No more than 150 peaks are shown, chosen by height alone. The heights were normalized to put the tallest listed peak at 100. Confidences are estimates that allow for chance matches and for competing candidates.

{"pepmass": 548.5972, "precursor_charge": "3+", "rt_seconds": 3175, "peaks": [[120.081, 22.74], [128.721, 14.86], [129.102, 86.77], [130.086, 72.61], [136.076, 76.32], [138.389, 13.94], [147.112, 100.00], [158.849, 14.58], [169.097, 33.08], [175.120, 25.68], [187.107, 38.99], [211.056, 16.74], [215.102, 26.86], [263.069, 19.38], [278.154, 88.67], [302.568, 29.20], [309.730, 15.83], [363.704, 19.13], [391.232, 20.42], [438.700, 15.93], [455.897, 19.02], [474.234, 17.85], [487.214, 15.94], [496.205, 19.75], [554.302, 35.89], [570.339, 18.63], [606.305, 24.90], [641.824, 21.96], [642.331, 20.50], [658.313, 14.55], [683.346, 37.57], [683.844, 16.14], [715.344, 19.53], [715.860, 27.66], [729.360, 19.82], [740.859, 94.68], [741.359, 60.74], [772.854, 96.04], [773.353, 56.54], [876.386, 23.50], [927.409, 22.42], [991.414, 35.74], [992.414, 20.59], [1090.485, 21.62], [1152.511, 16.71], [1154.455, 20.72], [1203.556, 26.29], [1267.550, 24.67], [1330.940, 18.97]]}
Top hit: VDM(ox)AGRDLTDYLMK
Probability: 0.99
Molecular formula: C69H114N18O24S2
Precursor mass error: +0.2 ppm
Matched intensity: 64%
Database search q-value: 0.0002
Species: Aspergillus brasiliensis
Neutral mass: 1642.770 Da
Order taken from the database: G5-D10
Annotated peaks: 147.11 y1; 278.15 y2; 391.23 y3; 554.30 y4; 606.31 y10(2+); 641.82 y11(2+); 715.34 y12(2+); 772.85 y13(2+); 215.10 b2; 1090.49 b10; 129.10 y1-H2O; 130.09 y1-NH3; 683.35 y12-CH4SO(2+); 740.86 y13-CH4SO(2+); 187.11 a2; 263.07 int(DM(ox)); 136.08 imm(Y); 642.33 y11(2+) iso1; 683.84 y12-CH4SO(2+) iso1; 741.36 y13-CH4SO(2+) iso1; 773.35 y13(2+) iso1

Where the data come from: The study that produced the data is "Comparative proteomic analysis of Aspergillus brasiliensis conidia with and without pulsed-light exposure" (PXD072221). Sample organism: Aspergillus brasiliensis CBS 101740. Recorded for this sample: strain: CBS 101740; material: conidia; treatment: untreated control; dose: 0 J/cm2. Proteins were proteolysed with trypsin. Mass spectrometer: Q Exactive HF.